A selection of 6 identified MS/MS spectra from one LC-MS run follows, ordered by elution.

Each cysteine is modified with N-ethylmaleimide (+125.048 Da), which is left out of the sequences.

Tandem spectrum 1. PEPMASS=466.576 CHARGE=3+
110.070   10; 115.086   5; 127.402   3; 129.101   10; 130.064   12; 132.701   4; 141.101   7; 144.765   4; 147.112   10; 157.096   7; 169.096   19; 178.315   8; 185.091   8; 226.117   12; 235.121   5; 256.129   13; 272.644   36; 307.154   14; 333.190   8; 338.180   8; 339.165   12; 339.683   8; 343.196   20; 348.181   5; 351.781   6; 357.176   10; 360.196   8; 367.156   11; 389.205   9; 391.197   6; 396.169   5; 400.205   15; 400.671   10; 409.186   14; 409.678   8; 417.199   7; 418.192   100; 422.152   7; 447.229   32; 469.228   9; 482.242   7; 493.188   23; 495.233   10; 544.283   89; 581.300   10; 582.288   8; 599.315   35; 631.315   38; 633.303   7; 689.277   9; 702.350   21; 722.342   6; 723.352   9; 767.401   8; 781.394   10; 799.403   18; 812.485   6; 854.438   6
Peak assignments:
360.20 → y4+
447.23 → y5+
544.28 → y6+
272.64 → y6++
631.32 → y7+
702.35 → y8+
799.40 → y9+
400.21 → y9++
599.32 → b6+
767.40 → b8+
854.44 → b9+
307.15 → y7-H2O++
781.39 → y9-H2O+
391.20 → y9-H2O++
226.12 → b2-NH3+
581.30 → b6-H2O+
582.29 → b6-NH3+
339.68 → b7-H2O++
141.10 → PA-CO internal
157.10 → SP-CO internal
169.10 → PA internal
185.09 → SP internal
256.13 → PAS internal
357.18 → PAST internal
Top hit: NKPASTPASPSGAGR (confidence 90%)
Cleavages seen: 6 of 14
Source protein: Uncharacterized protein (FGENESH: predicted gene_7.525, A0A0K3CF08)
Neutral mass: 1396.706 Da

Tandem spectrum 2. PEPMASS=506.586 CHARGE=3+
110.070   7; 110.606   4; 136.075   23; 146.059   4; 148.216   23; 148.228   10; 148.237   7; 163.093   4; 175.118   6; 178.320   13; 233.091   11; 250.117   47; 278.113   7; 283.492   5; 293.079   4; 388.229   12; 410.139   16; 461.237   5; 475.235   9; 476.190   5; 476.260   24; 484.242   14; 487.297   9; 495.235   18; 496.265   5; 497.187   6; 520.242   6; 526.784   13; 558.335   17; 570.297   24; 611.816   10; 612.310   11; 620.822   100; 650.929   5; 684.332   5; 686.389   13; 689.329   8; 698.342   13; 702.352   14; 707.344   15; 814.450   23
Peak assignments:
175.12 → y1+
388.23 → y3+
487.30 → y4+
558.34 → y5+
686.39 → y6+
814.45 → y7+
476.26 → y8++
526.78 → y9++
570.30 → y10++
620.82 → y11++
702.35 → y12++
278.11 → b2+
611.82 → y11-H2O++
612.31 → y11-NH3++
250.12 → a2+
110.07 → imm. H
136.08 → imm. Y
Top hit: NYTSTHQQAVVNR (confidence 99%)
Cleavages seen: 11 of 12
Neutral mass: 1516.736 Da

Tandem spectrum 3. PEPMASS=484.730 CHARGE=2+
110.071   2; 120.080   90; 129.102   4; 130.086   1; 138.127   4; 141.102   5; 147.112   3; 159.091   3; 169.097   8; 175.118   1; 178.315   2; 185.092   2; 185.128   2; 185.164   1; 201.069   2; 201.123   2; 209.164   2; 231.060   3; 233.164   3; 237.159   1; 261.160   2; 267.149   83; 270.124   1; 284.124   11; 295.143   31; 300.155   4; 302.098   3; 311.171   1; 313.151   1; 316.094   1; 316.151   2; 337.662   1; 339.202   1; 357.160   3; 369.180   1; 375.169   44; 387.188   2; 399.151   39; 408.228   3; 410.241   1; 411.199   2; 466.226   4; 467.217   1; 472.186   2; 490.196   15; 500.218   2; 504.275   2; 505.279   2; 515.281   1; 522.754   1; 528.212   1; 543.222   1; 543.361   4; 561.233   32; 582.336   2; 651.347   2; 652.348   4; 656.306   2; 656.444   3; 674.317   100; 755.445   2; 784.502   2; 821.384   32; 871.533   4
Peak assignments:
147.11 → y1+
375.17 → y2+
490.20 → y3+
561.23 → y4+
674.32 → y5+
337.66 → y5++
821.38 → y6+
411.20 → y6++
295.14 → b2+
408.23 → b3+
129.10 → y1-H2O+
130.09 → y1-NH3+
357.16 → y2-H2O+
472.19 → y3-H2O+
543.22 → y4-H2O+
656.31 → y5-H2O+
267.15 → a2+
185.13 → LA internal
233.16 → FL-CO internal
261.16 → FL internal
300.16 → LAD internal
528.21 → LADC internal
120.08 → imm. F
Top hit: FFLADCK (confidence 99%)
Cleavages seen: 6 of 6
Neutral mass: 967.445 Da

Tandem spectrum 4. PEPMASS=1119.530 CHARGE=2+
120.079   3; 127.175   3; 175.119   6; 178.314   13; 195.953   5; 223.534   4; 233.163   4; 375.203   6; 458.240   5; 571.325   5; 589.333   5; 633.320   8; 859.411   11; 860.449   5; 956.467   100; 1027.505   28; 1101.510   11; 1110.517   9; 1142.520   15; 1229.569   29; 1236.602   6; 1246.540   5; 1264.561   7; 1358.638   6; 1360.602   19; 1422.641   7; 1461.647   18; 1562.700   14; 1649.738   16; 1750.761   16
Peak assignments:
175.12 → y1+
633.32 → y5+
859.41 → y7+
956.47 → y8+
1027.51 → y9+
1229.57 → y11+
1360.60 → y12+
1461.65 → y13+
1562.70 → y14+
1649.74 → y15+
375.20 → b4+
589.33 → b6+
571.33 → b6-H2O+
860.45 → b9-H2O+
233.16 → a2+
1110.52 → parent-H2O++
120.08 → imm. F
Top hit: LFGGLTSTTMSDAPPETDIER (confidence 99%)
Cleavages seen: 11 of 20
Source protein: Mitochondrial import inner membrane translocase subunit TIM50 (FGENESH: predicted gene_8.261, A0A0K3CJ73)
Neutral mass: 2237.045 Da

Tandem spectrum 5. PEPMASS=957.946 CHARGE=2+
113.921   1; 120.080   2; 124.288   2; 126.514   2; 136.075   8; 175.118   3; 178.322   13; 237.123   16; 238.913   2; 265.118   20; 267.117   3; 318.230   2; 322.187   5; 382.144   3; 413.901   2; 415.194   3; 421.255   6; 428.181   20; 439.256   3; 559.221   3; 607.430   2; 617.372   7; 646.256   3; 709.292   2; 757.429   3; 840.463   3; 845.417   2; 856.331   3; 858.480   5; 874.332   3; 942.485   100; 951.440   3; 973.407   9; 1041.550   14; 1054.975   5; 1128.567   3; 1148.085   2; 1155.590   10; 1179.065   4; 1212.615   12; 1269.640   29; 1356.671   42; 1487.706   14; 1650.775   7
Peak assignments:
175.12 → y1+
322.19 → y2+
421.26 → y3+
617.37 → y5+
942.49 → y7+
1041.55 → y8+
1155.59 → y9+
1212.62 → y10+
1269.64 → y11+
1356.67 → y12+
1487.71 → y13+
1650.78 → y14+
265.12 → b2+
428.18 → b3+
559.22 → b4+
646.26 → b5+
874.33 → b8+
973.41 → b9+
856.33 → b8-H2O+
237.12 → a2+
382.14 → YMS internal
120.08 → imm. F
136.08 → imm. Y
Top hit: TYYMSGGNVPCPVVFR (confidence 99%)
Cleavages seen: 12 of 15
Neutral mass: 1913.877 Da

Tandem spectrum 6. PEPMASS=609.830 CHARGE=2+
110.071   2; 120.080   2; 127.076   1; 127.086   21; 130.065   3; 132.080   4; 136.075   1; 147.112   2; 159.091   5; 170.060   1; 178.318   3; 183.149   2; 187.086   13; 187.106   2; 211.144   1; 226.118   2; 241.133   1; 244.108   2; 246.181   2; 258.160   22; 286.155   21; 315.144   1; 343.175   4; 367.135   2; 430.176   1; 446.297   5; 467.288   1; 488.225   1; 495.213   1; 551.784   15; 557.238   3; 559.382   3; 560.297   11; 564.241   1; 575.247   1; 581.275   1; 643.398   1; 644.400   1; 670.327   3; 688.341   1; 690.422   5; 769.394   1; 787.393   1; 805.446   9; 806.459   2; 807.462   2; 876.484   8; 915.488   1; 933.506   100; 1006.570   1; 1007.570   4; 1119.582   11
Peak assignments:
147.11 → y1+
246.18 → y2+
446.30 → y4+
559.38 → y5+
690.42 → y6+
805.45 → y7+
876.48 → y8+
933.51 → y9+
1119.58 → y10+
560.30 → y10++
286.16 → b2+
343.18 → b3+
915.49 → y9-H2O+
551.78 → y10-NH3++
258.16 → a2+
244.11 → WG internal
315.14 → WGA internal
159.09 → imm. W
Top hit: VWGADMLSIVK (confidence 99%)
Cleavages seen: 9 of 10
Neutral mass: 1217.645 Da

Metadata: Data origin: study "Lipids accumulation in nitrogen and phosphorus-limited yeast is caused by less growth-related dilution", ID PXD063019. The study's record names Yarrowia lipolytica and Rhodotorula toruloides. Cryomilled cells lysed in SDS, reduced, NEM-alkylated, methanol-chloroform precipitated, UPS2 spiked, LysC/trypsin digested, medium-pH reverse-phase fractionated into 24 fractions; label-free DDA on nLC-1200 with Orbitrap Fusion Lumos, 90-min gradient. Recorded for this sample: strain: IFO0880; material: cells; method: label-free data-dependent acquisition, Orbitrap Fusion Lumos. For digestion, trypsin was used. Fragmented using HCD.